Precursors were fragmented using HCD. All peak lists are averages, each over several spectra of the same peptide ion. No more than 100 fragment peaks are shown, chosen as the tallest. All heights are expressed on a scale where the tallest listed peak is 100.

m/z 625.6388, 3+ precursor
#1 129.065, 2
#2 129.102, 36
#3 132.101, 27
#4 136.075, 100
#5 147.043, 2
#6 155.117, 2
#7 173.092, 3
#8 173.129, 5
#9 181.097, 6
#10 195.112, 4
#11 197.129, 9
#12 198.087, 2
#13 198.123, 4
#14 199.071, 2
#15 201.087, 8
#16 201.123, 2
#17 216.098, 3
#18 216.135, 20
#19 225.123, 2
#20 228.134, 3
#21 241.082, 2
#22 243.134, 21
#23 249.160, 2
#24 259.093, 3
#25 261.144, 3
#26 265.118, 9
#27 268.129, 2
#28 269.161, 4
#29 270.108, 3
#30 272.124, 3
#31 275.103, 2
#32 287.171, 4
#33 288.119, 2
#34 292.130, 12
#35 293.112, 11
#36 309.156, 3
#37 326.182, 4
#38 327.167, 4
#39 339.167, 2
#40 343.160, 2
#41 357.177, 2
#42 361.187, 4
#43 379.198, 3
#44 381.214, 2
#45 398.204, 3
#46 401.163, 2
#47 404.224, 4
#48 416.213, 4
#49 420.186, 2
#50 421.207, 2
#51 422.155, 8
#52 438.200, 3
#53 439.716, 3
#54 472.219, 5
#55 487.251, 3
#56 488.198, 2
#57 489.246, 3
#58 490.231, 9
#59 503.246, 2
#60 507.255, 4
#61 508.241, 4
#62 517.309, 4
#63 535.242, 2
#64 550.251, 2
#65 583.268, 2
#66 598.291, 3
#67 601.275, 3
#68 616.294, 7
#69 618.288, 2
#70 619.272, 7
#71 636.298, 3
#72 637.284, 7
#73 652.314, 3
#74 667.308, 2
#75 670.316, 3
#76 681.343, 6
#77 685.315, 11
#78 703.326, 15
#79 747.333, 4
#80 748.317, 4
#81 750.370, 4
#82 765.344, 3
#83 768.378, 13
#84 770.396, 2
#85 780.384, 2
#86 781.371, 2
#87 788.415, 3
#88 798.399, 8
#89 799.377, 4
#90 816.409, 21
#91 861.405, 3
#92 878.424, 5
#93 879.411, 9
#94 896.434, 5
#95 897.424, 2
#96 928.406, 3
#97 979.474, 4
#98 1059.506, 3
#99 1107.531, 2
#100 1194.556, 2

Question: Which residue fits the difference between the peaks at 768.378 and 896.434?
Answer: They sit 128.056 apart, and that matches glutamine (Q) (residue mass 128.059).

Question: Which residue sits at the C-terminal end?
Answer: L/I, leucine or isoleucine.

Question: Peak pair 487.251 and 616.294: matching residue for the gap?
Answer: With a residue mass of 129.043, glutamate (E) matches the gap of 129.043.

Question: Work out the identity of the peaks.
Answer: 132.101 y1; 136.075 imm(Y); 173.092 internal AE-CO; 173.129 internal SL-CO; 198.087 internal QS-H2O; 198.123 b2-H2O; 201.087 internal AE; 201.123 internal SL; 216.098 internal QS; 216.135 b2; 241.082 internal EE-H2O; 243.134 y2-H2O; 259.093 internal EE; 261.144 y2; 265.118 internal YE-CO; 269.161 b3-H2O; 270.108 internal AES-H2O; 272.124 internal AEA; 275.103 internal YE-H2O; 287.171 b3; 288.119 internal AES; 292.130 internal YQ; 293.112 internal YE; 343.160 b7-H2O²⁺; 361.187 internal SKY-H2O; 379.198 internal SKY; 398.204 b4-H2O; 401.163 internal AEAE; 416.213 b4; 421.207 internal KYE; 422.155 internal YEE; 439.716 y7-H2O²⁺; 487.251 b5; 507.255 internal YQSK; 508.241 internal SKYE; 535.242 y4-H2O; 550.251 internal KYEE; 616.294 b6; 681.343 y5; 685.315 b7-H2O; 703.326 b7; 750.370 y6-H2O; 768.378 y6; 788.415 a8; 798.399 b8-H2O; 799.377 b8-NH3; 816.409 b8; 878.424 y7-H2O; 879.411 y7-NH3; 896.434 y7; 897.424 y7 13C; 979.474 b9; 1059.506 y8; 1107.531 b10; 1194.556 b11

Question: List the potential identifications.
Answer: SKAEAESLYQSKYEEL
Confidence: firm
Other possibilities: none found

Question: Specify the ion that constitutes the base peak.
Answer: The annotation at m/z 136.075 is imm(Y), which stands for the immonium ion of tyrosine.